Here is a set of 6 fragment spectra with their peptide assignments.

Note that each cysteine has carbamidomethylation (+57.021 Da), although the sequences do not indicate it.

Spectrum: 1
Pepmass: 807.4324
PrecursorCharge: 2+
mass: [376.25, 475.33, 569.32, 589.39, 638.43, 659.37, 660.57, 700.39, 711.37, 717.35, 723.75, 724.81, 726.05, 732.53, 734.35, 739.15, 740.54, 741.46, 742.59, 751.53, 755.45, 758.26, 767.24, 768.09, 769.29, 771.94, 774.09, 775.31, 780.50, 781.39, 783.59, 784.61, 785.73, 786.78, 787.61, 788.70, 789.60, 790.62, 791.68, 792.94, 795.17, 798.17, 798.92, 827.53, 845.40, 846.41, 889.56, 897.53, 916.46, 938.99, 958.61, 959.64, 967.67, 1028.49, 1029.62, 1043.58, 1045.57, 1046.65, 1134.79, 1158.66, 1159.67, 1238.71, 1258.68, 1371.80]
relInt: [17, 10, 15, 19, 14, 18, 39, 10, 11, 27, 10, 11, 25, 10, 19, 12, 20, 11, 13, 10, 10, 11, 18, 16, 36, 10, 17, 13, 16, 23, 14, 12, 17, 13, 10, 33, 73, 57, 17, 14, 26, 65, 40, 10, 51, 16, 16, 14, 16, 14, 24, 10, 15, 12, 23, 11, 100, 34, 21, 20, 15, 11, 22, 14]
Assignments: 376.25 is y3, 475.33 is y4, 569.32 is b6, 589.39 is y5, 638.43 is b7-H2O, 700.39 is y6-NH3, 717.35 is y6, 798.17 is p-H2O 2+, 845.40 is y7, 846.41 is y7 iso1, 897.53 is b9, 958.61 is y8, 959.64 is y8 iso1, 1028.49 is y9-NH3, 1045.57 is y9, 1046.65 is y9 iso1, 1158.66 is y10, 1159.67 is y10 iso1, 1238.71 is b12
Proposed peptide: LGGDLLSLQQNVNSR 0.99
From protein: Prenylcysteine lyase domain-containing protein (KP509_14G092300, A0A8T2THH7)
Neutral mass: 1612.850 Da
Residues whose order the peaks leave open: L1-L5, N13-R15

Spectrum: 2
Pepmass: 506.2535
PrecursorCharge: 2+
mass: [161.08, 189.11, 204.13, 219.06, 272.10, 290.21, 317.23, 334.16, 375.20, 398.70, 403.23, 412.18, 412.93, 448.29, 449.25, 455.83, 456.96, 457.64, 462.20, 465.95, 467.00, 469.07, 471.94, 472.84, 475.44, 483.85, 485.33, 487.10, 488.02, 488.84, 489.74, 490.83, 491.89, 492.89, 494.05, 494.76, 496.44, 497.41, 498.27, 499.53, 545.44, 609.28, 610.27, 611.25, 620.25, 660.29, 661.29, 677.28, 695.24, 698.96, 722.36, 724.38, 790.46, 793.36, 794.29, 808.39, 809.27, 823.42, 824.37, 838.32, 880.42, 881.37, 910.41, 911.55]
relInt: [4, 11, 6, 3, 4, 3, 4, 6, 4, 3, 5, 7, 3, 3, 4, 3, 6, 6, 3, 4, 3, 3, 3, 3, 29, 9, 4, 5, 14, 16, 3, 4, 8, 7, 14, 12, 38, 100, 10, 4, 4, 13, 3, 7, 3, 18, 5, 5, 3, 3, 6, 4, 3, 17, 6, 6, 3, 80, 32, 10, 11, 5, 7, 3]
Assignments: 161.08 is a2, 189.11 is b2, 204.13 is y2, 317.23 is y3, 334.16 is b3-H2O, 449.25 is b4-H2O, 497.41 is p-H2O 2+, 660.29 is y6, 661.29 is y6 iso1, 677.28 is b6-H2O, 695.24 is b6, 790.46 is b7-H2O, 808.39 is b7, 809.27 is b7 iso1, 823.42 is y7, 824.37 is y7 iso1, 910.41 is y8, 911.55 is y8 iso1
Proposed peptide: TSYDDLIGK 0.99
Neutral mass: 1010.492 Da
Residues whose order the peaks leave open: D4-L6, G8-K9

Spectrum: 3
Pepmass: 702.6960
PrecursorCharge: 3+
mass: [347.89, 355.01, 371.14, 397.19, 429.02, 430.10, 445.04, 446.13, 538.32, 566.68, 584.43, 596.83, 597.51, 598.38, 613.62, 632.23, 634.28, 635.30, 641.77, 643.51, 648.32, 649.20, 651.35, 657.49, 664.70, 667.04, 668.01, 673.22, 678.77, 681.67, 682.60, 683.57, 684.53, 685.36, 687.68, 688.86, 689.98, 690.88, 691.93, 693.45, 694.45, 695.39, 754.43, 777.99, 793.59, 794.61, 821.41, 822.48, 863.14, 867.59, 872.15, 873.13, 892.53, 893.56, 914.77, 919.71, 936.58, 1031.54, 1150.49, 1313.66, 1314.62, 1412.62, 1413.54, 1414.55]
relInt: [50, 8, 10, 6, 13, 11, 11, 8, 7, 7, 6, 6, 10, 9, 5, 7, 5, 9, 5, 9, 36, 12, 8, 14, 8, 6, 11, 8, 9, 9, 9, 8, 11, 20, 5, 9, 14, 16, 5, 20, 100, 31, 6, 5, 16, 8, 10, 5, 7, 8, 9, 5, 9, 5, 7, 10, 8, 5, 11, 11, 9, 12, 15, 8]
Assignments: 347.89 is y6 2+, 566.68 is b10-H2O 2+, 597.51 is y5, 648.32 is b11-H2O 2+, 657.49 is b11 2+, 668.01 is y11 2+, 694.45 is y6, 695.39 is y6 iso1, 754.43 is b7-H2O, 777.99 is y13 2+, 793.59 is y7, 794.61 is y7 iso1, 863.14 is y15-H2O 2+, 872.15 is y15 2+, 919.71 is y16-H2O 2+, 1031.54 is b9-H2O, 1150.49 is b10, 1313.66 is b11, 1314.62 is b11 iso1, 1412.62 is b12
Proposed peptide: SYIGMGYYNTYVPPVILR 0.90
From protein: Glycine cleavage system P protein (KP509_33G048300, A0A8T2QQG9)
Neutral mass: 2105.066 Da
Residues whose order the peaks leave open: S1-I3, G4-M5, G6-Y7, Y8-T10, P14-R18

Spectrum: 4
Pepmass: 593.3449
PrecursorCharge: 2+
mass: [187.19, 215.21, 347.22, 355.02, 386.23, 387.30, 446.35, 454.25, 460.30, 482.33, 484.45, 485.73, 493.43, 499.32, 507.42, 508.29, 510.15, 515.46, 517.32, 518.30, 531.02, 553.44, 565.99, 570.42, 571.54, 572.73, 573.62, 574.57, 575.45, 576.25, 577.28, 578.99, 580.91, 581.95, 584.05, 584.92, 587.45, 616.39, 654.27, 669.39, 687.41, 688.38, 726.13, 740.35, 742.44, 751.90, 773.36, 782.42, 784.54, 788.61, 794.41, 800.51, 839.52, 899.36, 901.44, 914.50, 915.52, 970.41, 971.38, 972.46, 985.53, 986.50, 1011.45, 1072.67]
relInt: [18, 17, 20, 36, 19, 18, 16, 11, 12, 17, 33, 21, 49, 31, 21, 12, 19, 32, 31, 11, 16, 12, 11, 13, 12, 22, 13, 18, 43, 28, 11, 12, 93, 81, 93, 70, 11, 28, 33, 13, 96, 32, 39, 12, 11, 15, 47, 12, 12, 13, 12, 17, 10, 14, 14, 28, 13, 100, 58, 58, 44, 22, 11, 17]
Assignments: 347.22 is y3, 386.23 is b4, 446.35 is y4, 482.33 is b5-NH3, 493.43 is y10 2+, 499.32 is b5, 517.32 is y5, 518.30 is y5 iso1, 570.42 is b6, 584.05 is p-H2O 2+, 616.39 is y6, 669.39 is b7, 687.41 is y7, 688.38 is y7 iso1, 740.35 is b8, 800.51 is y8, 839.52 is b9, 914.50 is y9, 915.52 is y9 iso1, 985.53 is y10, 986.50 is y10 iso1, 1072.67 is y11
Proposed peptide: ISANIAVAVAEK 0.99
Neutral mass: 1184.675 Da
Residues whose order the peaks leave open: A10-K12

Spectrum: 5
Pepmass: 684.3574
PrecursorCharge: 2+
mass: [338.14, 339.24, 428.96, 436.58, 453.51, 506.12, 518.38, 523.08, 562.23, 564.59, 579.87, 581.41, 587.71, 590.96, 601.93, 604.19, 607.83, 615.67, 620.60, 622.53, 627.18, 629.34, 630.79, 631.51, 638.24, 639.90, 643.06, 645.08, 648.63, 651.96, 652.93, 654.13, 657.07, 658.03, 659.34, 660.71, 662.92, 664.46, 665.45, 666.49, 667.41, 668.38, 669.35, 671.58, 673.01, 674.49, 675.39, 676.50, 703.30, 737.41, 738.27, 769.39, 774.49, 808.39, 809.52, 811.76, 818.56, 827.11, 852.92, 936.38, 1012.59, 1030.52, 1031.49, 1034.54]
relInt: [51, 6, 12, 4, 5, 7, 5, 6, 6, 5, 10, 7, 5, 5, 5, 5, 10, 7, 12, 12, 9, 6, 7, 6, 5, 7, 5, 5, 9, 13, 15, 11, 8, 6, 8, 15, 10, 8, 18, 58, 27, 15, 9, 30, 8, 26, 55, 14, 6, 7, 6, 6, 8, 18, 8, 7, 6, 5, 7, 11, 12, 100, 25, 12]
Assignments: 338.14 is y2, 581.41 is y4, 620.60 is y11 2+, 675.39 is p-H2O 2+, 737.41 is y6, 769.39 is b9-H2O, 808.39 is y7, 809.52 is y7 iso1, 936.38 is y8, 1012.59 is b11-H2O, 1030.52 is b11, 1031.49 is b11 iso1
Proposed peptide: AGVGFQAGVKDYR 0.99
Neutral mass: 1366.700 Da
Residues whose order the peaks leave open: A1-G2, V3-F5, G8-V9, K10-D11, Y12-R13

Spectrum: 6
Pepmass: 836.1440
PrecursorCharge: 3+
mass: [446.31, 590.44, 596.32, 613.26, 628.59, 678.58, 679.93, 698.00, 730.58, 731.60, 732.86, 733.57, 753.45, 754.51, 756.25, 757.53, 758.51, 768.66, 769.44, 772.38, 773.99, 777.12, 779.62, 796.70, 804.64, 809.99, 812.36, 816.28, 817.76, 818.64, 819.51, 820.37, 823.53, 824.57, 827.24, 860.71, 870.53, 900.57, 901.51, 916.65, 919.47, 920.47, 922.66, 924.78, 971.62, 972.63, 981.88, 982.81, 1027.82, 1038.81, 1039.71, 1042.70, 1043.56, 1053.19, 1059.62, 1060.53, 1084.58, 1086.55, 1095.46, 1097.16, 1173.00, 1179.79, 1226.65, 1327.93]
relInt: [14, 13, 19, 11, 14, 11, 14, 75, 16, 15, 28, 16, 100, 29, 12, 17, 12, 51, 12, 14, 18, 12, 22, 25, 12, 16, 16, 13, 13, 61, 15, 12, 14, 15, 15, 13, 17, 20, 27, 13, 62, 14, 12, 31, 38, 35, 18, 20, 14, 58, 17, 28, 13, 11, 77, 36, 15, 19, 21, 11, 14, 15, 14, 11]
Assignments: 590.44 is y11 2+, 698.00 is b19 3+, 732.86 is b13 2+, 757.53 is y7, 768.66 is b14 2+, 860.71 is y16 2+, 870.53 is y8, 916.65 is b8, 924.78 is y17 2+, 971.62 is y9, 1038.81 is y19 2+, 1042.70 is y10, 1043.56 is y10 iso1, 1095.46 is y20 2+, 1179.79 is y11, 1327.93 is b12
Proposed peptide: GLFIIDKEGIIQHATINNLAIGR 0.99
From protein: thioredoxin-dependent peroxiredoxin (KP509_26G053500, A0A8T2RKZ8)
Neutral mass: 2505.410 Da
Residues whose order the peaks leave open: G1-F3, I5-D6, G9-Q12, N17-L19, A20-R23

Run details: Organism(s): Ceratopteris richardii. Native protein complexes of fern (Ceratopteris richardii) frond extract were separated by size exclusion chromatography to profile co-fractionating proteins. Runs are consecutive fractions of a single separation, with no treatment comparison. The enzyme used for digestion was trypsin. Instrument: Orbitrap Fusion. The fragment scans are low resolution (about ±0.5 m/z).